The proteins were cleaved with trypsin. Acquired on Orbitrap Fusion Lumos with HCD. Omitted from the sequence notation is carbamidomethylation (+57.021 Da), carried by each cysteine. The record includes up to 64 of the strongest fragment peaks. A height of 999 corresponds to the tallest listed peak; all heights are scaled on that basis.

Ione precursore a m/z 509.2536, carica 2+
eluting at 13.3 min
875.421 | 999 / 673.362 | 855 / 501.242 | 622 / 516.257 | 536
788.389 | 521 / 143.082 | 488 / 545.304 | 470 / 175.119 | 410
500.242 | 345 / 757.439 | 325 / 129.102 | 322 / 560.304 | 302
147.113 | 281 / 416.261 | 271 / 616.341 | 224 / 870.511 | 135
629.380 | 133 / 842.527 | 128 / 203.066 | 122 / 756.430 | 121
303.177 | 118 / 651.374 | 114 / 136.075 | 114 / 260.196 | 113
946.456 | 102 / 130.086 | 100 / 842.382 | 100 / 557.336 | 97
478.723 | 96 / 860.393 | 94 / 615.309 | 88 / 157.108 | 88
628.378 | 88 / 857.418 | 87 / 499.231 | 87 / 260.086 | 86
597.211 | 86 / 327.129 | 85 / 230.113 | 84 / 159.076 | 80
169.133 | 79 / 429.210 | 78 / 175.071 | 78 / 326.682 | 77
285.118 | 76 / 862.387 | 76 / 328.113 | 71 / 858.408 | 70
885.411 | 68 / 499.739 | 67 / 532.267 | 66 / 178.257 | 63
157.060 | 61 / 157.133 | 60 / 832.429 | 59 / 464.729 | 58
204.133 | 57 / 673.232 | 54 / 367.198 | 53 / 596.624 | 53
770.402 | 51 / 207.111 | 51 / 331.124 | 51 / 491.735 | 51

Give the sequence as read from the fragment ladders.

Precursor m/z 509.2536 at 2+ works out to 1016.493 Da neutral mass.

y fragments, read from the C-terminus, starting with one water and one proton (19.018):
y1 175.119: +156.101 = R
y2 303.177: +128.058 = Q
y3 416.261: +113.084 = L/I
y4 545.304: +129.043 = E
y5 616.341: +71.037 = A
y6 673.362: +57.021 = G
y7 788.389: +115.027 = D
y8 875.421: +87.032 = S
y9 946.456: +71.035 = A
From the last y ion up to MH+: 71.04 = A

Beginning at a proton (1.007), read the b ions from the N-terminus:
b2 143.082: +142.075 = perhaps A + A
b3 230.113: +87.031 = S

Answer: the peptide is AASDGAELQR, with calculated mass 1016.489 Da. The ladders do not distinguish L from I.

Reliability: 90%
Fragment assignments: 143.08: b2, 157.11: y1-H2O, 159.08: int AS, 175.07: int SD-CO, 175.12: y1, 203.07: int SD, 230.11: b3, 260.09: int SDG, 303.18: y2, 327.13: b4-H2O, 331.12: int ASDG, 416.26: y3, 429.21: y8-H2O++, 464.73: y9-H2O++, 500.24: parent-H2O++, 545.30: y4, 616.34: y5, 673.36: y6, 788.39: y7, 857.42: y8-H2O, 875.42: y8, 946.46: y9
Probably mixed in: RPFDPNDR, charge 2, m/z 508.75; its peaks: 501.24: y4, 516.26: b4, 842.38: b7, 860.39: y7